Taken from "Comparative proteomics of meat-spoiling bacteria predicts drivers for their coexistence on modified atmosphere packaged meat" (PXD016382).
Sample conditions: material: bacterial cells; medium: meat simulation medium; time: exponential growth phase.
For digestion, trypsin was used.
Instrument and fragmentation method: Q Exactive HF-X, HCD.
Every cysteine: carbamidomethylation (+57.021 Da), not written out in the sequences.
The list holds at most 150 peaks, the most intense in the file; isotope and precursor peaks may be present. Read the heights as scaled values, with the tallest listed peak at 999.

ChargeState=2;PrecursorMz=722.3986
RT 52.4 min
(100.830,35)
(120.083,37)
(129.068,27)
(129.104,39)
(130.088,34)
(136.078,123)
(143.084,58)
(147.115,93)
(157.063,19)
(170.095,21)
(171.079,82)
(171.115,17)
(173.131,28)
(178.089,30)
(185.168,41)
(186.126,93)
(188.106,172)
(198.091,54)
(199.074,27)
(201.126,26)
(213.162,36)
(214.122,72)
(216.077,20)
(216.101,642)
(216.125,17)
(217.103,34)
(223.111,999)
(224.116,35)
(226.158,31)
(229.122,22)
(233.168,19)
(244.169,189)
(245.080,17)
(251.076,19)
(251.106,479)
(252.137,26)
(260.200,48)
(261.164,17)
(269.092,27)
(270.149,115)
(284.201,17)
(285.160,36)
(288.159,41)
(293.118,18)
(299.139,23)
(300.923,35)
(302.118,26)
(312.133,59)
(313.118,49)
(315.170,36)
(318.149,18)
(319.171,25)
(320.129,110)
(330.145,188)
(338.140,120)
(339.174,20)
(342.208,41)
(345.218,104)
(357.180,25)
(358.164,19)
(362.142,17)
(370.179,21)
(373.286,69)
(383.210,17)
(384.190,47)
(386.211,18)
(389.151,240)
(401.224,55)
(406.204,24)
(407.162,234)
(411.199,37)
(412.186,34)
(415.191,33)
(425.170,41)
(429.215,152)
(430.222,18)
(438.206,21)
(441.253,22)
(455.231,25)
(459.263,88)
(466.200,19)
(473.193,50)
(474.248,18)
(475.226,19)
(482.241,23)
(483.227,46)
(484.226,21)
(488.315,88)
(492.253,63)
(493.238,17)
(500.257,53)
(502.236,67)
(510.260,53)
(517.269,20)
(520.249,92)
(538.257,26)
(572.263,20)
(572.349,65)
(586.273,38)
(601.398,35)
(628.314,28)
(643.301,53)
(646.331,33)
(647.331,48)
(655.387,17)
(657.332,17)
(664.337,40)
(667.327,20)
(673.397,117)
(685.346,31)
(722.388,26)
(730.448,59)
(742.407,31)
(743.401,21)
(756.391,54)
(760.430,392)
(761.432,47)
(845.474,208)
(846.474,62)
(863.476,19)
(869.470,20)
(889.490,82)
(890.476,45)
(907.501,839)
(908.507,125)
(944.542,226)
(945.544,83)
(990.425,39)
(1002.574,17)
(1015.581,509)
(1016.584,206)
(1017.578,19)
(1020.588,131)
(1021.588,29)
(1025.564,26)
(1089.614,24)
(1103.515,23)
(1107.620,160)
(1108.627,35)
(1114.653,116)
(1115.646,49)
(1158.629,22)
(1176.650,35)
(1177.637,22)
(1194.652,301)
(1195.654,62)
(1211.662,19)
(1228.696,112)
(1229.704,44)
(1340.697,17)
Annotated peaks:
147.115	y1+
260.200	y2+
373.286	y3+
488.315	y4+
601.398	y5+
730.448	y6+
845.474	y7+
944.542	y8+
1015.581	y9+
1114.653	y10+
1228.696	y11+
216.101	b2+
330.145	b3+
429.215	b4+
500.257	b5+
129.104	y1-H2O+
130.088	y1-NH3+
1211.662	y11-NH3+
198.091	b2-H2O+
199.074	b2-NH3+
312.133	b3-H2O+
313.118	b3-NH3+
412.186	b4-NH3+
482.241	b5-H2O+
483.227	b5-NH3+
188.106	a2+
285.160	internal-NVA
315.170	internal-TNV
342.208	internal-IDL
358.164	internal-DEI
386.211	internal-TNVA
415.191	internal-AVDE
473.193	internal-DEID
217.103	b2+ M+1
430.222	b4+ M+1
484.226	b5-NH3+ M+1
846.474	y7+ M+1
945.544	y8+ M+1
1016.584	y9+ M+1
1017.578	y9+ M+2
1115.646	y10+ M+1
1229.704	y11+ M+1
Matches:
1. NTNVAVDEIDLIK (very strong)
Modifications: none | Molecular formula: C62H106N16O23 | Calculated mass: 1442.7617 Da | Precursor error: +14.5 ppm | Matched intensity: 33% | Bonds covered: 11 of 12 | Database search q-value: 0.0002 | Neutral mass: 1442.783 Da | Residues whose order the peaks leave open: N1-T2
Likely co-fragmented peptide: SYSSIFSTLNTPK, 2+, precursor 722.88. Ions: y2+ 244.169, b2+ 251.106, b3+ 338.140, y3+ 345.218, b4+ 425.170, y4+ 459.263, b5+ 538.257, y5+ 572.349, y6+ 673.397, y7+ 760.430, y8+ 907.501, y9+ 1020.588, y10+ 1107.620, y11+ 1194.652